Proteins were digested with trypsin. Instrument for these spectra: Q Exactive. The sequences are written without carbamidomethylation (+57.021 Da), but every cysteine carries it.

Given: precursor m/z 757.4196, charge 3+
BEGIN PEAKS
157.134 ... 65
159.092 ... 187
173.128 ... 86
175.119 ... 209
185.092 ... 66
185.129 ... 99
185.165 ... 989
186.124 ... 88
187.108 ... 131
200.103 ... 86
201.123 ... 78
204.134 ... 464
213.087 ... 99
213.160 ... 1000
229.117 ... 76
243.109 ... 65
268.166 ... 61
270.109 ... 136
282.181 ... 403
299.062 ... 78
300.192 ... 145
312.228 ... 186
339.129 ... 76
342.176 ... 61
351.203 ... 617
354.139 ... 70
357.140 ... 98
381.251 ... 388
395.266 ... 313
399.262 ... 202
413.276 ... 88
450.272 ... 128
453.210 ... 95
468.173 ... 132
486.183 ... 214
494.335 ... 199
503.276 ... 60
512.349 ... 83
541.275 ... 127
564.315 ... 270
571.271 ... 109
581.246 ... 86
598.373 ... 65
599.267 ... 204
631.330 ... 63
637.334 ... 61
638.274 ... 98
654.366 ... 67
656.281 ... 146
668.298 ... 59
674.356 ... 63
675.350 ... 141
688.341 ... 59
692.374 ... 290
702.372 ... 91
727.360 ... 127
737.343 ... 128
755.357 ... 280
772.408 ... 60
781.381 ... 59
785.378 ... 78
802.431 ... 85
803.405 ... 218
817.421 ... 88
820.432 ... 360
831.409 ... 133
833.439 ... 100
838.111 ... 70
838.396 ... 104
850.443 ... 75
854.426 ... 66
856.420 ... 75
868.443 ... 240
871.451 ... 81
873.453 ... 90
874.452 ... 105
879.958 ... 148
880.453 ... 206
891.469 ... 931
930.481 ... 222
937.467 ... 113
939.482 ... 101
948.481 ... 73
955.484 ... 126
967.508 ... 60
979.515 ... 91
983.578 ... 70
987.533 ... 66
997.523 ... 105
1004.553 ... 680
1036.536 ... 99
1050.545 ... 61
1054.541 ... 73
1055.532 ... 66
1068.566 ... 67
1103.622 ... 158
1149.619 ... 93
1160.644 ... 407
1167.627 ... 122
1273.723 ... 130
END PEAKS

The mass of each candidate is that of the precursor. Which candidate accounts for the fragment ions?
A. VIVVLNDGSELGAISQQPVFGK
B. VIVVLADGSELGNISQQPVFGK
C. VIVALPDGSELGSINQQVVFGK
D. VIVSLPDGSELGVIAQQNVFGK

VIVSLPDGSELGVIAQQNVFGK (D). Matches among the b and y ions: 6 for A, 6 for B, 5 for C and 18 for D.

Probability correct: 0.99
Annotated peaks: 204.134 is y2; 351.203 is y3; 450.272 is y4; 564.315 is y5; 692.374 is y6; 820.432 is y7; 891.469 is y8; 1004.553 is y9; 1103.622 is y10; 1160.644 is y11; 1273.723 is y12; 879.958 is y17²⁺; 213.160 is b2; 312.228 is b3; 399.262 is b4; 512.349 is b5; 997.523 is b10; 1167.627 is b12; 186.124 is y2-H2O; 187.108 is y2-NH3; 675.350 is y6-NH3; 803.405 is y7-NH3; 987.533 is y9-NH3; 381.251 is b4-H2O; 494.335 is b5-H2O; 979.515 is b10-H2O; 1149.619 is b12-H2O; 185.165 is a2; 157.134 is int(IA-CO); 173.128 is int(SL-CO); 185.092 is int(PD-CO); 185.129 is int(IA); 200.103 is int(AQ); 201.123 is int(SL); 213.087 is int(PD); 243.109 is int(QN); 270.109 is int(PDG); 282.181 is int(IVS-H2O); 300.192 is int(IVS); 342.176 is int(QNV); 357.140 is int(PDGS); 413.276 is int(IVSL); 486.183 is int(PDGSE); 599.267 is int(PDGSEL); 880.453 is y17²⁺ isotope